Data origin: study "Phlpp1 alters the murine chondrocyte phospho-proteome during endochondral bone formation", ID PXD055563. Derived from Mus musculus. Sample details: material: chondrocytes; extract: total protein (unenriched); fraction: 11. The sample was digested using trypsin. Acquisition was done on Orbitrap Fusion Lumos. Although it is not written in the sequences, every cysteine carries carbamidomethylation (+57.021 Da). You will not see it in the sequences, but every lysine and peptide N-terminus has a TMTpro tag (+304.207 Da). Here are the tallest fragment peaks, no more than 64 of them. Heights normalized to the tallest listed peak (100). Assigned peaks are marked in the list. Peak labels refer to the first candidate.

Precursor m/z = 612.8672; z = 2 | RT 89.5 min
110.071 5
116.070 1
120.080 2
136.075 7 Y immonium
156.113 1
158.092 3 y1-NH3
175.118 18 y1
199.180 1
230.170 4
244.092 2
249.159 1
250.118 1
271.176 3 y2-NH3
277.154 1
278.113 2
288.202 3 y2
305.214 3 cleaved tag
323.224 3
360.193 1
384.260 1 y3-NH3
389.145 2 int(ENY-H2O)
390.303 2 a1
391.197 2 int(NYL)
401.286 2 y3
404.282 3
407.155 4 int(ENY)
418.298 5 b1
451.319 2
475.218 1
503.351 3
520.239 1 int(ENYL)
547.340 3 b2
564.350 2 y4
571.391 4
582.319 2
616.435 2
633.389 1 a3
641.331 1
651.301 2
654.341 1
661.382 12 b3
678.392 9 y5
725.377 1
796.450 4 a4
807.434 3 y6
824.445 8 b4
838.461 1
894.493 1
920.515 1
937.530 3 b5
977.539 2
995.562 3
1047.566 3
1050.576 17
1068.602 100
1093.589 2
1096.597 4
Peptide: IENYLLR
Confidence: 99%
Mods: only the fixed ones | Elemental formula: C50[13C]7H94N12[15N]2O15 | Intensity explained: 35% | Backbone bonds with an ion: 6 of 6 | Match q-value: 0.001 | Neutral mass: 1223.720 Da | Residues the ladder does not order: none